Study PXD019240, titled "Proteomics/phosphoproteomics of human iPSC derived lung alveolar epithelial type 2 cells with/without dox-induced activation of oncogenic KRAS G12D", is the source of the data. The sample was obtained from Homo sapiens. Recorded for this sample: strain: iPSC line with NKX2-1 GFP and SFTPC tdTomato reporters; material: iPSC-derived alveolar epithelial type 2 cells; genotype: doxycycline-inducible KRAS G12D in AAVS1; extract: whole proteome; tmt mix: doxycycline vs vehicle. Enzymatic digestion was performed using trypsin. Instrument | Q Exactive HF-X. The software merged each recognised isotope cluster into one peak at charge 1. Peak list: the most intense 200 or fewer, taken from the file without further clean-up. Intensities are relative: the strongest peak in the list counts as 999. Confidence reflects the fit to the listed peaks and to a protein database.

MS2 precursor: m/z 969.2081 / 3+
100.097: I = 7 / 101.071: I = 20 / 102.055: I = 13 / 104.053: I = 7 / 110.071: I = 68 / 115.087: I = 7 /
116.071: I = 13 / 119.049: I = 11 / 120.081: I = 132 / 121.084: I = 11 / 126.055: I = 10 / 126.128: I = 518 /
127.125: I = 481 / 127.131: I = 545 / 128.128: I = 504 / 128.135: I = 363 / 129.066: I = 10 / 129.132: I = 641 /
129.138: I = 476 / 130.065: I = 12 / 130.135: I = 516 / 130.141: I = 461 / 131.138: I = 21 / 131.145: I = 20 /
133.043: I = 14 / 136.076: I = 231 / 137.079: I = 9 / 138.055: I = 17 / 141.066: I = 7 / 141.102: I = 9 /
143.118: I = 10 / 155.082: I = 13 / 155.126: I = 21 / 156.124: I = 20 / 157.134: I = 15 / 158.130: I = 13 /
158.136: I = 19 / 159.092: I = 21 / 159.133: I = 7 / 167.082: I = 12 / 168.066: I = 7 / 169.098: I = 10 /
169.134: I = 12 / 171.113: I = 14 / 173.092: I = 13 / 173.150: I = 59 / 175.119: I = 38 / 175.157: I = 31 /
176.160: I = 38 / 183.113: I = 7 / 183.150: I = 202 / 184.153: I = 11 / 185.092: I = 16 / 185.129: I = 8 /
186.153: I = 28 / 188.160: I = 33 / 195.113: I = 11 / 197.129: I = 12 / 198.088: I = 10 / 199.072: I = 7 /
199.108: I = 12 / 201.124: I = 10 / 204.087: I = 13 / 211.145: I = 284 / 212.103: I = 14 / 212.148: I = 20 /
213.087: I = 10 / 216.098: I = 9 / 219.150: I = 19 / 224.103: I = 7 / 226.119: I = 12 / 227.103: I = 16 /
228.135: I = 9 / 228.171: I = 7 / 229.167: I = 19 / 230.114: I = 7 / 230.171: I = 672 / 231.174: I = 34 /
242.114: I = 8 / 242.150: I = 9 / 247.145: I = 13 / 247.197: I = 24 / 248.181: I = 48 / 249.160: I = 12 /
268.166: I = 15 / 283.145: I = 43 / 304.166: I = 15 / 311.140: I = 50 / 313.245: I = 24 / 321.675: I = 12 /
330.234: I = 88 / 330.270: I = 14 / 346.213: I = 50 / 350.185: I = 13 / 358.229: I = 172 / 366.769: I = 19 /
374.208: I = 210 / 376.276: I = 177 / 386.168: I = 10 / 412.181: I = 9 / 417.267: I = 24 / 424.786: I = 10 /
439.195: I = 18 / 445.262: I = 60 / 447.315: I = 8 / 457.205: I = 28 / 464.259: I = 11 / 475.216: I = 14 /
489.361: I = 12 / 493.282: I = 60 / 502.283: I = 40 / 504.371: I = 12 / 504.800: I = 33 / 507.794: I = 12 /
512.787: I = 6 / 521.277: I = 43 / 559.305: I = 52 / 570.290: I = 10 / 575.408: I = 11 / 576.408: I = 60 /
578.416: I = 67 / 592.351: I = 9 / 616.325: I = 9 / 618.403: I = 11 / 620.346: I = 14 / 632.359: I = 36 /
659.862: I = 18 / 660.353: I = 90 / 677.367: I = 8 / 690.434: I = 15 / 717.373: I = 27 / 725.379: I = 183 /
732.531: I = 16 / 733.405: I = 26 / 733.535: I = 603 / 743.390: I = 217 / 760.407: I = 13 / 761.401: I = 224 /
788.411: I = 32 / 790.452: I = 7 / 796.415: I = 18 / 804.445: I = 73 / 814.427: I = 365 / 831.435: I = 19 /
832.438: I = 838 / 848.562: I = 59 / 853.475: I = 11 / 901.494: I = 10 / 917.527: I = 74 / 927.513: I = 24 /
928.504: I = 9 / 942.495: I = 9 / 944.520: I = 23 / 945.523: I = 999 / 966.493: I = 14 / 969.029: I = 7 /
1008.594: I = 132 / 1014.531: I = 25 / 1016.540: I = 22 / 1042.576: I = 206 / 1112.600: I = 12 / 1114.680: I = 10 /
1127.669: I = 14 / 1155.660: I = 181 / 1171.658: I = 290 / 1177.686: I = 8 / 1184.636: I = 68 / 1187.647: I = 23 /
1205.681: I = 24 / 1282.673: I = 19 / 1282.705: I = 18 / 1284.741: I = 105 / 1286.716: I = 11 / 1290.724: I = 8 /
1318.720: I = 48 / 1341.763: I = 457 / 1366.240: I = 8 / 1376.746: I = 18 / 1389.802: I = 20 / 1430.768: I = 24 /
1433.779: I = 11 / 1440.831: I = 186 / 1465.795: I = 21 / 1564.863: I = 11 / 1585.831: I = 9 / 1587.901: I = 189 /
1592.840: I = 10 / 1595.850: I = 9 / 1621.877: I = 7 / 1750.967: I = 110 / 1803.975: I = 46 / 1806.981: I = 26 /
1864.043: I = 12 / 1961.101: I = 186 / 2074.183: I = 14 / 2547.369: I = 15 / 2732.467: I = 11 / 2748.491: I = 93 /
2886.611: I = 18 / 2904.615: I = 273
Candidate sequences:
1. (+229.16)-QSGGTTALPLYFVGLYC(+57.02)DK(+229.16)K(+229.16) (prob. 99%)
Mods: a TMT 6/10/11-plex tag on the N-terminus, carbamidomethylation on C17, a TMT 6/10/11-plex tag on K19 and a TMT 6/10/11-plex tag on K20; Mass error: -0.1 ppm; Intensity explained: 83%; Taxon: Homo sapiens; Precursor neutral mass: 2904.602 Da
Fragment assignments: Q immonium (101.07), F immonium (120.08), F immonium iso1 (121.08), reporter (126.13), reporter (127.13), reporter (127.13), reporter (128.13), reporter (128.14), reporter (129.13), reporter (129.14), reporter (130.14), reporter (130.14), reporter (131.14), reporter (131.15), C(cam) immonium (133.04), Y immonium (136.08), Y immonium iso1 (137.08), internal GL-CO (143.12), internal TA-H2O (155.08), internal AL-CO (157.13), internal GL (171.11), internal TA (173.09), internal LP-CO (183.15), internal LP-CO iso1 (184.15), internal AL (185.13), internal GGT-H2O (198.09), internal LP (211.15), internal LP iso1 (212.15), internal GGT (216.10), internal FV-CO (219.15), whole tag (230.17), whole tag iso1 (231.17), internal FV (247.15), internal YF-CO (283.15), internal FVG (304.17), internal YF (311.14), a1 (330.23), b1 (358.23), internal PLY (374.21), y1 (376.28), a2 (417.27), y3 2+ (424.79), b2 (445.26), b3 (502.28), y4 2+ (504.80), internal PLYF (521.28), b4 (559.31), internal PLYFV (620.35), a5 (632.36), b5 (660.35), internal PLYFVG (677.37), a6 (733.41), y2 (733.54), b6-H2O (743.39), b6 (761.40), a7 (804.45), b7-H2O (814.43), b7 (832.44), y3 (848.56), a8 (917.53), b8-H2O (927.51), b8-NH3 (928.50), b8 (945.52), y4 (1008.59), b9 (1042.58), a10 (1127.67), b10 (1155.66), y5 (1171.66), y6 (1284.74), a11 (1290.72), b11 (1318.72), y7 (1341.76), y8 (1440.83), b12 (1465.80), b13 (1564.86), y9 (1587.90), b14 (1621.88), y10 (1750.97), y11 (1864.04), y12 (1961.10), y13 (2074.18)